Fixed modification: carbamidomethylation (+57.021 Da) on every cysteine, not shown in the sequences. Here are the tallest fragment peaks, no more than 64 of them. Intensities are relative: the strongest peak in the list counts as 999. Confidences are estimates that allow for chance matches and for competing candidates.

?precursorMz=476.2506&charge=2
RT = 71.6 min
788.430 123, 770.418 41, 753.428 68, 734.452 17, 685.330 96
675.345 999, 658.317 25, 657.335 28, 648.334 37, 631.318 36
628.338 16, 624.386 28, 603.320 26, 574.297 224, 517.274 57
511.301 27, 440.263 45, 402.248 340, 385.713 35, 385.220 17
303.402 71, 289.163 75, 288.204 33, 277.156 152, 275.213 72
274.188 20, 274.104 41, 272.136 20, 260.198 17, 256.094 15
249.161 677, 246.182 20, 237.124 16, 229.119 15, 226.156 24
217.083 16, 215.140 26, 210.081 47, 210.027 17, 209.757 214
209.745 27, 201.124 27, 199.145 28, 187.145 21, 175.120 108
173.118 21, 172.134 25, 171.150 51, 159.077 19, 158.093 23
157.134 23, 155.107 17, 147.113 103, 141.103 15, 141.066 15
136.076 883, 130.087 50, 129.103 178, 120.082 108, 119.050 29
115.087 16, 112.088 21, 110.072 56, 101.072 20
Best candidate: YLTGDLGGR (0.99)
PTMs: none | Share of listed intensity explained: 70% | Bond coverage: 7 of 8 | Organism: Drosophila melanogaster | Precursor neutral mass: 950.487 Da
Annotated peaks:
175.120,y1
289.163,y3
402.248,y4
517.274,y5
574.297,y6
675.345,y7
788.430,y8
277.156,b2
158.093,y1-NH3
272.136,y3-NH3
385.220,y4-NH3
657.335,y7-H2O
658.317,y7-NH3
770.418,y8-H2O
385.713,y8-H2O++
249.161,a2
141.066,internal-TG-H2O
159.077,internal-TG
187.145,internal-LT-CO
201.124,internal-DL-CO
215.140,internal-LT
229.119,internal-DL
256.094,internal-TGD-H2O
274.104,internal-TGD
112.088,R-NH3 immonium
136.076,Y immonium

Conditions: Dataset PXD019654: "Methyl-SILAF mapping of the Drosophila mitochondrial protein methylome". Origin (species): Drosophila melanogaster. The enzyme used for digestion was trypsin. For these spectra the fragmentation method was HCD.